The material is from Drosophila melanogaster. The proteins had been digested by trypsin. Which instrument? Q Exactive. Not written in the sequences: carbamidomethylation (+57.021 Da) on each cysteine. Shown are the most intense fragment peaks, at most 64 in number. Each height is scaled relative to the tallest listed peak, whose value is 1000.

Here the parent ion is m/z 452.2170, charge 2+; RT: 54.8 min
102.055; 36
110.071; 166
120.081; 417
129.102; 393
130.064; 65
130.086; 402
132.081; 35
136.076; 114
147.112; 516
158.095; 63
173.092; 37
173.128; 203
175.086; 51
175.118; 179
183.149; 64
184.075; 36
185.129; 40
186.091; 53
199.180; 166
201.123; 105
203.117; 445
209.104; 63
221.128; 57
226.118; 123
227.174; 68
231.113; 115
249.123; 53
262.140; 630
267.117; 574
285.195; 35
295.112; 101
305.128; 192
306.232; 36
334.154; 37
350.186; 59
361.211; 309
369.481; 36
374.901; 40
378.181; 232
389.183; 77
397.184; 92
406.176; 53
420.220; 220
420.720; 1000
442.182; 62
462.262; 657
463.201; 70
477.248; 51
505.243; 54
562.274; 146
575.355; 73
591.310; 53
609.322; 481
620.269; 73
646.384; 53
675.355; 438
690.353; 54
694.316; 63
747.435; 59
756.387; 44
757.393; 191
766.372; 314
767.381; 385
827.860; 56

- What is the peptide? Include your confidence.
  M(+15.99)FFTVDK
Confidence: very strong

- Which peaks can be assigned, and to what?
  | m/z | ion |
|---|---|
| 120.081 | imm F |
| 129.102 | y1-H2O |
| 130.086 | y1-NH3 |
| 147.112 | y1 |
| 231.113 | b2-CH4SO |
| 262.140 | y2 |
| 267.117 | a2 |
| 295.112 | b2 |
| 361.211 | y3 |
| 378.181 | b3-CH4SO |
| 420.220 | p-CH4SO^2+ |
| 442.182 | b3 |
| 462.262 | y4 |
| 591.310 | y5-H2O |
| 609.322 | y5 |
| 756.387 | y6 |

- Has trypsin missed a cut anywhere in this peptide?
  There are none.

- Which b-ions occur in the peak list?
  b2 and b3.